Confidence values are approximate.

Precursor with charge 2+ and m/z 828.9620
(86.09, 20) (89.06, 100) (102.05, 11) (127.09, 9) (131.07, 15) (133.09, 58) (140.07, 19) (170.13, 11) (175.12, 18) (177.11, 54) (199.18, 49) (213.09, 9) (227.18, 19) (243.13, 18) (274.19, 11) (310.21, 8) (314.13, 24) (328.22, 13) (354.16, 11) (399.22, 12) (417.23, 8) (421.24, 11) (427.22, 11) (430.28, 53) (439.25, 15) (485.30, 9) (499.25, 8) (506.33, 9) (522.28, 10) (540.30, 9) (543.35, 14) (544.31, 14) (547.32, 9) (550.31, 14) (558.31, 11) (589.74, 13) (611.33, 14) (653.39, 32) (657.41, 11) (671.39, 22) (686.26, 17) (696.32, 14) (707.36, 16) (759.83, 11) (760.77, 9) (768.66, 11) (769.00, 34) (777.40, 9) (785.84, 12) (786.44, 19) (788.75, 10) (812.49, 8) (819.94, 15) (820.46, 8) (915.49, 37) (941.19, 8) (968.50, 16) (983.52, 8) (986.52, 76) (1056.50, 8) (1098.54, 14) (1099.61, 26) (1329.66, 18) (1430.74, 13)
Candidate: LLTETIAEENLGVVR 99%
Elemental formula: C72H125N19O25 | Calculated mass: 1655.9094 Da | Explained intensity: 45% | Cleavages seen: 11 of 14 | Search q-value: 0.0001
Peak identities:
y1	175.12
y2	274.19
y4	430.28
y5	543.35
y6	657.41
y7	786.44
y8	915.49
y9	986.52
y10	1099.61
y10²⁺	550.31
y13	1430.74
b2	227.18
b3	328.22
b5	558.31
b6	671.39
y9-H2O	968.50
y13-NH3²⁺	707.36
b3-H2O	310.21
b4-H2O	439.25
b5-H2O	540.30
b6-H2O	653.39
a2	199.18
parent-H2O²⁺	819.94
parent-NH3²⁺	820.46
L/I immonium	86.09

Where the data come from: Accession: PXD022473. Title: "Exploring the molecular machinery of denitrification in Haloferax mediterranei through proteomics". Sample origin: Haloferax mediterranei ATCC 33500. Conditions of this sample: strain: R-4 (ATCC 33500); material: membrane fraction (detergent micelles); genotype: wild type; treatment: anaerobic with 50 mM nitrate (denitrifying); time: 6 days anaerobic incubation; medium: 20% salt water with 0.5% yeast extract; extract: Triton X-100 solubilised membrane proteins; method: reversed-phase peptide LC, positive ESI QTOF, Auto MS/MS. Protease used: trypsin. Fragmentation was carried out by CID.